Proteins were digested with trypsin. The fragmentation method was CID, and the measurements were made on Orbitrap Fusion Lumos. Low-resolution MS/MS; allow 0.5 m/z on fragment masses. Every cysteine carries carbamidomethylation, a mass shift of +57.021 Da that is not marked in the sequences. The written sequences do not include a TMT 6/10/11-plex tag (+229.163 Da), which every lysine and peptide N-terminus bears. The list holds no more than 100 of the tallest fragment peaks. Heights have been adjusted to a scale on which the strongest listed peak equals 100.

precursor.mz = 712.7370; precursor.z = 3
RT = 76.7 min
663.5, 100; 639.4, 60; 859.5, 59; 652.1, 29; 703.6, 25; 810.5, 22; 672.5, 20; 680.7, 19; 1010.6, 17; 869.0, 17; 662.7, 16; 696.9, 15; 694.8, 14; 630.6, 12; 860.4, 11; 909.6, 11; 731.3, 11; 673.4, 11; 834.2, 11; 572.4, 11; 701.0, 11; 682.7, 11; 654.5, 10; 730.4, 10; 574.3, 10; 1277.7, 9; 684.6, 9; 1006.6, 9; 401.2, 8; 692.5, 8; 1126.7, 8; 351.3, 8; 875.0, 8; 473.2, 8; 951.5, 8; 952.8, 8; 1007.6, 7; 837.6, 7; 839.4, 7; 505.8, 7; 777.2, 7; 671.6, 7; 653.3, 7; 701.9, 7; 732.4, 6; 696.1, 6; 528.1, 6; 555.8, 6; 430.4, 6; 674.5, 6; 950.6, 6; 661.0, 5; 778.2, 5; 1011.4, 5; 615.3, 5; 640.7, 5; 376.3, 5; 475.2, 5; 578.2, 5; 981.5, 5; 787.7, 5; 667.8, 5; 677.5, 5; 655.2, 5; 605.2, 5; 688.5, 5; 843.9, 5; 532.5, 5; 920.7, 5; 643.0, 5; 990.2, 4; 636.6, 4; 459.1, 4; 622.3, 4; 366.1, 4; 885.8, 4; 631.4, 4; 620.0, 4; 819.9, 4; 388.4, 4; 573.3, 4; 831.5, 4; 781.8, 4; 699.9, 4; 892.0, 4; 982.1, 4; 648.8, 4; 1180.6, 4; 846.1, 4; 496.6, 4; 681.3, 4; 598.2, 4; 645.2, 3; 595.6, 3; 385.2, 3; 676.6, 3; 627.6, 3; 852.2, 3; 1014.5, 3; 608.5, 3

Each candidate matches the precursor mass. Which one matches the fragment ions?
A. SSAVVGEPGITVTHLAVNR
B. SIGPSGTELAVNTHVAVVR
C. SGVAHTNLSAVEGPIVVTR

A (SSAVVGEPGITVTHLAVNR).

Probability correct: 0.99
Interpreted peaks: 475.2 = b3 | 505.8 = y9++ | 572.4 = y5 | 573.3 = y5 M+1 | 574.3 = b4 | 630.6 = y12-H2O++ | 639.4 = y12++ | 663.5 = b12++ | 730.4 = b6 | 810.5 = y7 | 859.5 = b7 | 860.4 = b7 M+1 | 875.0 = b16++ | 909.6 = y8 | 1010.6 = y9 | 1011.4 = y9 M+1 | 1126.7 = b10 | 1180.6 = y11 | 1277.7 = y12